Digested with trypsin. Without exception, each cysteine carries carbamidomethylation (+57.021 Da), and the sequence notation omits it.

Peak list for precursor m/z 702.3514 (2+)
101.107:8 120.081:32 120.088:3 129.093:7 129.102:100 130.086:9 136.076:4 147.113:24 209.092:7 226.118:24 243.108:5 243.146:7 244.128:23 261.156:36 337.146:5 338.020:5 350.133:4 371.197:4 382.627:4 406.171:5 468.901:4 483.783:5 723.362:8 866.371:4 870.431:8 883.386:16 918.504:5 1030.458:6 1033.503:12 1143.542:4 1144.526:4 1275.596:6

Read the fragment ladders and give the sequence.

The precursor's neutral mass is 1402.688 Da, given m/z 702.3514 and charge 2+.

y series, read from the C-terminus, beginning at water plus a proton (19.018):
y1 147.113: +128.095 = K
y2 261.156: +114.043 = N
y? 723.362: +462.206 = an open gap
y? 870.431: +147.069 = F
y? 1033.503: +163.072 = Y
y? 1275.596: +242.093 = a gap consistent with N + Q
Last y -> MH+ (whole peptide): 128.10 = K

For the b series, read from the N-terminus and start from a proton (1.007):
b2 243.146: +242.139 = a gap consistent with E + L/I, or K + N
b3 371.197: +128.051 = Q
b? 883.386: +512.189 = an open gap
b? 1030.458: +147.072 = F
b? 1143.542: +113.084 = L/I
The last b ion falls 242.14 short of MH+ minus water, which corresponds to a gap consistent with E + L/I, or K + N

Across the two ladders, b 243.146 to the complement of y 1275.596: 114.04 = N
Across the two ladders, b 883.386 to the complement of y 723.362: 202.05 = a gap consistent with D + S

From these steps alone: KNQYF[gap 202.05]FLNK. Each L may be isoleucine.

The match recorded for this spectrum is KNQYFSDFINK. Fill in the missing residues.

202.05: SD, 202.059 by calculation
Total: 1402.688 Da calculated, 1402.688 Da from the precursor.

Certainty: confident
Marked peaks:
a1: 101.107
immonium F: 120.081
y1-18: 129.102
y1-17: 130.086
immonium Y: 136.076
y1: 147.113
b2-17: 226.118
int NQ: 243.108
b2: 243.146
y2-17: 244.128
y2: 261.156
int FSD: 350.133
b3: 371.197
int NQY: 406.171
y6: 723.362
b7-17: 866.371
y7: 870.431
b7: 883.386
b8: 1030.458
y8: 1033.503
b9: 1143.542
y9-17: 1144.526
y10: 1275.596